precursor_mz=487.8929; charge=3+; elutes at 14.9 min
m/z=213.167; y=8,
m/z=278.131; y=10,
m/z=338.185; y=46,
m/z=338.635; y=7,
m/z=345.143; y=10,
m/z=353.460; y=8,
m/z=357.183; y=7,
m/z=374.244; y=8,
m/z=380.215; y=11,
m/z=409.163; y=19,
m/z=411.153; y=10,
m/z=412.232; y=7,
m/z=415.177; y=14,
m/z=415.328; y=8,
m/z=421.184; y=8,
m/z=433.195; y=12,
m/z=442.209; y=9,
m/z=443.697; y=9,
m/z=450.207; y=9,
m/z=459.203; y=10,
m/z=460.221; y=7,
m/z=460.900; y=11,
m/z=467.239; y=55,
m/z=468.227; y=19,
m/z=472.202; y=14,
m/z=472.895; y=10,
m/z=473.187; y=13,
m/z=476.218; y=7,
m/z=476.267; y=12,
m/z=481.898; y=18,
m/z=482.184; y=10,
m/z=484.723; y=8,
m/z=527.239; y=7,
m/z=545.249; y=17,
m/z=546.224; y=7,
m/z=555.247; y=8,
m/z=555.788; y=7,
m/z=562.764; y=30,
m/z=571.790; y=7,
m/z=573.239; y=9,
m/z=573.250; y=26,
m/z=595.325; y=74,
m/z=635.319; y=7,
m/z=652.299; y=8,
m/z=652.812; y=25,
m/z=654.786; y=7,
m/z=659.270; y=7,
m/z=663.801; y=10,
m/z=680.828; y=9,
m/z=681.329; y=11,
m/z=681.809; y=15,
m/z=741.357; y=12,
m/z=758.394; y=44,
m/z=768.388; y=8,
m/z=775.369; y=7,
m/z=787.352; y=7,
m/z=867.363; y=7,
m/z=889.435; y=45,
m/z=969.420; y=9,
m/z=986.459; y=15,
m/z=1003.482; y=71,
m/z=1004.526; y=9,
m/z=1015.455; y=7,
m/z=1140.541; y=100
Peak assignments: 338.185 y2; 415.177 int. YHN; 450.207 y3-NH3; 459.203 b4; 472.202 int. GYHN; 481.898 precursor-H2O+++; 545.249 a5; 555.247 b5-H2O; 573.239 b5; 595.325 y4; 652.299 y9++; 680.828 y10++; 681.329 y10++ isotope; 741.357 y5-NH3; 758.394 y5; 867.363 b7; 889.435 y6; 986.459 y7-NH3; 1003.482 y7; 1140.541 y8
Top hit: TGYHNMYKEYR (confidence 0.99)
Explained intensity: 52%; Measured neutral mass: 1460.657 Da

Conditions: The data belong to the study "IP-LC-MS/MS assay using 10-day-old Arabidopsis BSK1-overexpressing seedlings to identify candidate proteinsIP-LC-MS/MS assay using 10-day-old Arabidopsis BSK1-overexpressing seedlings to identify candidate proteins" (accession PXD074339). The material is from Arabidopsis thaliana. Recorded for this sample: material: seedlings; time: 10 days; extract: anti-GFP immunoprecipitation. Protease for the digest: trypsin. MS2 spectra: CID, acquired on timsTOF Pro.